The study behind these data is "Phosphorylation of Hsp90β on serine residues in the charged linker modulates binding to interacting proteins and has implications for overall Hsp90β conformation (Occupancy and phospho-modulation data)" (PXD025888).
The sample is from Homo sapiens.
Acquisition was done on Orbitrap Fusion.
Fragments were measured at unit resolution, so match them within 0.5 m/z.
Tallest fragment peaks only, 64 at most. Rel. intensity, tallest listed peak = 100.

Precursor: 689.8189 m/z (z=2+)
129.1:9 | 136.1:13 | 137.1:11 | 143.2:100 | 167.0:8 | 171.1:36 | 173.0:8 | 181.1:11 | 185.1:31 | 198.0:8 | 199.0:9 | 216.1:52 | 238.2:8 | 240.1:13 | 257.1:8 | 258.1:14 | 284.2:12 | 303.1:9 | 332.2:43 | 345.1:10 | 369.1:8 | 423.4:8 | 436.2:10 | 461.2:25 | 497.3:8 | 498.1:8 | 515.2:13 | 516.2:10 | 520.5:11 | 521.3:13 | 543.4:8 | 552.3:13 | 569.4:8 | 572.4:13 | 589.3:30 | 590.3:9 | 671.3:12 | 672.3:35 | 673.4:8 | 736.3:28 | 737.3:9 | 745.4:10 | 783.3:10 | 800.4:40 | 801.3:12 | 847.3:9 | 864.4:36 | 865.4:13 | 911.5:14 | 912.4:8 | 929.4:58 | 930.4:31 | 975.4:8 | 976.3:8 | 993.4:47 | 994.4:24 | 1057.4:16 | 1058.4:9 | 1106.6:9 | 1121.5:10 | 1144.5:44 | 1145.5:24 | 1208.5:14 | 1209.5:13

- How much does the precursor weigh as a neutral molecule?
  A neutral mass of 1377.623 Da follows from (m/z − 1.00728) × 2.

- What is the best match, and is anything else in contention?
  {"GISQEQM[+15.9949]QEFR[+10.0083]": "99%"}

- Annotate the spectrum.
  [(143.2, "a(2)"), (167.0, "y(1)-H2O"), (171.1, "b(2)"), (185.1, "y(1)"), (240.1, "b(3)-H2O"), (258.1, "b(3)"), (332.2, "y(2)"), (369.1, "b(4)-NH3"), (461.2, "y(3)"), (515.2, "b(5)"), (589.3, "y(4)"), (590.3, "y(4)+i"), (736.3, "y(5)"), (737.3, "y(5)+i"), (847.3, "y(6)-NH3"), (864.4, "y(6)"), (865.4, "y(6)+i"), (975.4, "y(7)-H2O"), (993.4, "y(7)"), (994.4, "y(7)+i"), (1121.5, "y(8)"), (1208.5, "y(9)"), (1209.5, "y(9)+i")]

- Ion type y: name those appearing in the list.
  y1, y2, y3, y4, y5, y6, y7, y8 and y9.

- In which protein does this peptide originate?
  Alpha-actinin-4 (ACTN4, O43707), residues 761 to 771.

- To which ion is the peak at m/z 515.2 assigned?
  m/z 515.2 is labelled b(5), which refers to the first 5 residues (GISQE), charge 1+.

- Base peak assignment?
  Peak at m/z 143.2, assigned a(2): the first 2 residues (GI), charge 1+, minus CO.